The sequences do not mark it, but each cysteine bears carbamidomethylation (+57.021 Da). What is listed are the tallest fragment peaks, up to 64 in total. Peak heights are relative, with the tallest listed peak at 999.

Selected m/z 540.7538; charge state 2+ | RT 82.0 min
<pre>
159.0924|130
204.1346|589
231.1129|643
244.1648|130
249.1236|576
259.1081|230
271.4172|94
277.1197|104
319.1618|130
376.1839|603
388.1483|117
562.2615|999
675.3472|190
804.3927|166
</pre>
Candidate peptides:
1. EFEIWGDGK (very high)
Mods: none; Elemental formula: C50H69N11O16; Calculated monoisotopic mass: 1079.4924 Da; Matched intensity: 82%; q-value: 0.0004; Protein match: Dual function enzyme: UDP-glucose 4-epimerase (GALE3, B8C6W7); Location: 219-227; Measured neutral mass: 1079.493 Da
Annotation: 159.0924 W immonium | 204.1346 y2 | 249.1236 a2 | 259.1081 b2-18 | 277.1197 b2 | 319.1618 y3 | 376.1839 y4 | 388.1483 b3-18 | 562.2615 y5 | 675.3472 y6 | 804.3927 y7

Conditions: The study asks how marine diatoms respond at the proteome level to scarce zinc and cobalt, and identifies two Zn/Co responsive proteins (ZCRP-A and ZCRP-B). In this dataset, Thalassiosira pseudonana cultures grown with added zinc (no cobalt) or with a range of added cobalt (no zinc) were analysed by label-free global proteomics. Sample details: organism: Thalassiosira pseudonana; strain: CCMP1335; material: whole cells; treatment: cobalt added (no zinc); time: log phase; medium: EDTA-buffered trace metal seawater medium. The proteins underwent trypsin digestion. Measured on Q Exactive.